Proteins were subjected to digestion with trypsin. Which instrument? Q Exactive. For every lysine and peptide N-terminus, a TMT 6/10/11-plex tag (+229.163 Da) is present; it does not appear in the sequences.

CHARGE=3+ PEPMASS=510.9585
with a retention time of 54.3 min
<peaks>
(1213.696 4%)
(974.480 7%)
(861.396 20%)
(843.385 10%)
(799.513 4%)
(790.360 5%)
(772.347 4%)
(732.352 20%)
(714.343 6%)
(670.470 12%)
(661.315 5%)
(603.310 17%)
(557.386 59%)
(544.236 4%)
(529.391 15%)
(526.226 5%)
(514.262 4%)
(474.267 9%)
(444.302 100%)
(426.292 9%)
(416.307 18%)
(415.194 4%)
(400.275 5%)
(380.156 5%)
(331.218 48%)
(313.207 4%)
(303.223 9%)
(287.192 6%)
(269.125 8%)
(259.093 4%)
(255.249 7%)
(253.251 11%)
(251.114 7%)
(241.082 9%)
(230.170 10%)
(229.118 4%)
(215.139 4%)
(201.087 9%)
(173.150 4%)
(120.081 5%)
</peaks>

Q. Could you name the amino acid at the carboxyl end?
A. A, alanine.

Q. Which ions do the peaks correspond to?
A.
m/z 474.267: y(4)
m/z 603.310: y(5) +E
m/z 732.352: y(6) +E
m/z 861.396: y(7) +E
m/z 974.480: y(8) +L
m/z 331.218: b(1) +T
m/z 444.302: b(2) +L
m/z 557.386: b(3) +I
m/z 670.470: b(4) +L
m/z 799.513: b(5) +E
m/z 1213.696: b(8) +EER
m/z 201.087: y(2)-H2O
m/z 714.343: y(6)-H2O
m/z 843.385: y(7)-H2O
m/z 426.292: b(2)-H2O
m/z 303.223: a(1)
m/z 416.307: a(2)
m/z 529.391: a(3)
m/z 229.118: internal VE
m/z 241.082: internal EE-H2O
m/z 259.093: internal EE
m/z 415.194: internal EER
m/z 514.262: internal EERV
m/z 544.236: internal EEER
m/z 230.170: intact tag

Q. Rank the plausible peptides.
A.
* TLILEEERVEA (confidence 99%)

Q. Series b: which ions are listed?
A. b1, b2, b3, b4, b5 and b8.

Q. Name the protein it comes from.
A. Small ribosomal subunit protein uS5 (KIW84_061277, A0A9D4W535, Pisum sativum), residues 267 to 277; number of other genes with the same peptide: 1.

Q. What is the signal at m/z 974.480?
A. m/z 974.480 is assigned as y(8), that is, the last 8 residues (LEEERVEA), charge 1+.